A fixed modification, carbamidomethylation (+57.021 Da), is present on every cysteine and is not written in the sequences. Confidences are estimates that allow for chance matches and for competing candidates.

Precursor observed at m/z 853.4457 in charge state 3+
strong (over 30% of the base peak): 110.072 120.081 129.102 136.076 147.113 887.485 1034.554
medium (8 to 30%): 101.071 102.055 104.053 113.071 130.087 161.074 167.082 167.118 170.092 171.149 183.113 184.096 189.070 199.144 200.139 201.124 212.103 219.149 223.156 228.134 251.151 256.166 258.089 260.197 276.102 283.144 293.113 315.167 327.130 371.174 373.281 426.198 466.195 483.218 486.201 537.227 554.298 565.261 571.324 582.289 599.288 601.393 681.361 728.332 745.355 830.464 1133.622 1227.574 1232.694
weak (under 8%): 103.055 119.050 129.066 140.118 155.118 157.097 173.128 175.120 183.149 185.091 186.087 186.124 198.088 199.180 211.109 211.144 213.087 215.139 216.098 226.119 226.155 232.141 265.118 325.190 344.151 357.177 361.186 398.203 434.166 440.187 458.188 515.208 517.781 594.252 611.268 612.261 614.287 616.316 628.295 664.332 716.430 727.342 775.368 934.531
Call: GMSLNLEPDNVGVVVFGNDK(+100.02)LIK - 0.99
Elemental formula: C113H184N28O37S | Theoretical neutral mass: 2557.3098 Da | Bond coverage: 14 of 22 | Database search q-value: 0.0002 | Precursor neutral mass: 2557.315 Da | Stretches of unproven order: G1-M2, L4-L6, P8-G12, N18-D19
Labelled peaks:
102.055: imm(E)
104.053: imm(M)
120.081: imm(F)
129.102: y1-H2O
130.087: y1-NH3
147.113: y1
161.074: a2
189.070: b2
256.166: internal VGV
258.089: b3-H2O
260.197: y2
276.102: b3
315.167: internal SLN
327.130: internal PDN
357.177: internal NLE
371.174: b4-H2O
373.281: y3
426.198: internal PDNV
434.166: internal FGND
458.188: internal NDK(+100.02)
483.218: internal PDNVG
486.201: b5-NH3
515.208: internal GNDK(+100.02)
517.781: y8^2+
582.289: internal PDNVGV
599.288: b6-NH3
601.393: y4
616.316: b6
727.342: b7-H2O
728.332: b7-NH3
745.355: b7
830.464: y6
887.485: y7
1034.554: y8
1133.622: y9
1227.574: b12
1232.694: y10

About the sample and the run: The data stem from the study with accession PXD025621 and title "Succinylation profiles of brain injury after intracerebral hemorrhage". Organism: Mus musculus. Sample details: strain: C57BL/6; material: brain tissue; treatment: sham (saline injection); time: 3 days after surgery; extract: succinyllysine-enriched peptides. Digestion was done with trypsin. Recorded with HCD fragmentation (instrument: Q Exactive HF).